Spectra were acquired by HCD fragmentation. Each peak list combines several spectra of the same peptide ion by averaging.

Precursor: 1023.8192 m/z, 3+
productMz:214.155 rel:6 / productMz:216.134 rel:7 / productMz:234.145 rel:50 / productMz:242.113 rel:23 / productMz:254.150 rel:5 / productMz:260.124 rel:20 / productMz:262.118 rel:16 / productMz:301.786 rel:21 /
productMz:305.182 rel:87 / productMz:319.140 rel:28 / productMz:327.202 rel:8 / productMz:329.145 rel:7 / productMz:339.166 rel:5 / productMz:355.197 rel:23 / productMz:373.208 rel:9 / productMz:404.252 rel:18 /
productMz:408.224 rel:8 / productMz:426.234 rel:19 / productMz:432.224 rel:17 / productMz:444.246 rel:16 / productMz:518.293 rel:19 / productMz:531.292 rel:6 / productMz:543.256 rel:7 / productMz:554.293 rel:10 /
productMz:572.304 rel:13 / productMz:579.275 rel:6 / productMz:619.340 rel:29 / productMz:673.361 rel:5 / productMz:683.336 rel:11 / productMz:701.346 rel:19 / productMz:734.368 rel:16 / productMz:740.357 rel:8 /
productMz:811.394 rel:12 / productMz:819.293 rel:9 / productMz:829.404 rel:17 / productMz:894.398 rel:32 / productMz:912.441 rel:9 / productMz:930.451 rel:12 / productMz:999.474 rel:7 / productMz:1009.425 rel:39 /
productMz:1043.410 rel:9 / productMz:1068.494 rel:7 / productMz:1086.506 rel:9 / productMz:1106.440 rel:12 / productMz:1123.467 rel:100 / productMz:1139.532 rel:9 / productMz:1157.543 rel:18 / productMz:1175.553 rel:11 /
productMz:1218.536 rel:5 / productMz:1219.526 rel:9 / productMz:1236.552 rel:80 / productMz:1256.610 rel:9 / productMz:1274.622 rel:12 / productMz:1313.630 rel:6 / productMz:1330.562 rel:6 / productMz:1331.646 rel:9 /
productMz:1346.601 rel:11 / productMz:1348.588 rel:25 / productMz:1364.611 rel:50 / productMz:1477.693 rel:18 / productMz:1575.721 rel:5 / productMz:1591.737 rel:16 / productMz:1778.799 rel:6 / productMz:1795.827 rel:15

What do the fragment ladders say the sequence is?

With m/z 1023.8192 and charge 3+, the precursor has a neutral mass of 3068.436 Da.

Starting from water plus a proton (19.018), the y series reads from the C-terminus:
y2 234.145: +215.127 = a mass that would fit K + S
y3 305.182: +71.037 = A
y4 404.252: +99.070 = V
y5 518.293: +114.041 = N
y6 619.340: +101.047 = T
y7 734.368: +115.028 = D
y? 894.398: +160.030 = a mass that would fit C + G
y? 1009.425: +115.027 = D
y? 1123.467: +114.042 = N
y? 1236.552: +113.085 = L/I
y? 1364.611: +128.059 = Q
y? 1477.693: +113.082 = L/I
y? 1591.737: +114.044 = N
y? 1795.827: +204.090 = a mass that would fit F + G
Whole peptide (MH+) minus the last y ion: 1273.62 = a gap (residues unknown)

b ladder as read from the N-terminus, with a proton (1.007) as the base:
b? 260.124: +259.117 = a mass that would fit C + R, or K + M, or M + Q
b? 373.208: +113.084 = L/I
b? 444.246: +71.038 = A
b? 572.304: +128.058 = Q
b? 701.346: +129.042 = E
b? 829.404: +128.058 = a mass that would fit Q, or A + G
b? 930.451: +101.047 = T
b? 1175.553: +245.102 = a mass that would fit M + N
b? 1274.622: +99.069 = V
b? 1331.646: +57.024 = G

Given the precursor mass, the b ion at 1331.646 and the y ion at 1591.737 break bonds that are 147.07 apart: F

Putting the steps together: <259.117>LAQE<128.058>T<245.102>VGFNLQLND<160.030>DTNVA<215.127>. This is not a full sequence. L stands for leucine or isoleucine, which have the same mass.

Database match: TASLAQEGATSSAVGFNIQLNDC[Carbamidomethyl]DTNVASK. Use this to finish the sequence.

TAS weighs 259.117, for the gap of 259.117.
GA weighs 128.059, for the gap of 128.058.
SSA weighs 245.101, for the gap of 245.102.
C[Carbamidomethyl] weighs 160.031, for the gap of 160.030.
SK weighs 215.127, for the gap of 215.127.
The peptide's calculated mass is 3068.436 Da.

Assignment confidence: 0.99
Fragment matches: 216.134 y2-H2O, 234.145 y2, 242.113 b3-H2O, 260.124 b3, 262.118 int(FN), 305.182 y3, 319.140 int(GFN), 329.145 int(AQE), 355.197 b4-H2O, 373.208 b4, 404.252 y4, 426.234 b5-H2O, 432.224 int(GFNI), 444.246 b5, 518.293 y5, 554.293 b6-H2O, 572.304 b6, 619.340 y6, 673.361 a7, 683.336 b7-H2O, 701.346 b7, 734.368 y7, 740.357 b8-H2O, 811.394 b9-H2O, 829.404 b9, 894.398 y8, 912.441 b10-H2O, 930.451 b10, 999.474 b11-H2O, 1009.425 y9, 1086.506 b12-H2O, 1106.440 y10-NH3, 1123.467 y10, 1157.543 b13-H2O, 1175.553 b13, 1218.536 y11-H2O, 1219.526 y11-NH3, 1236.552 y11, 1256.610 b14-H2O, 1274.622 b14, 1331.646 b15, 1346.601 y12-H2O, 1364.611 y12, 1477.693 y13, 1575.721 b17-NH3, 1591.737 y14, 1778.799 y16-NH3, 1795.827 y16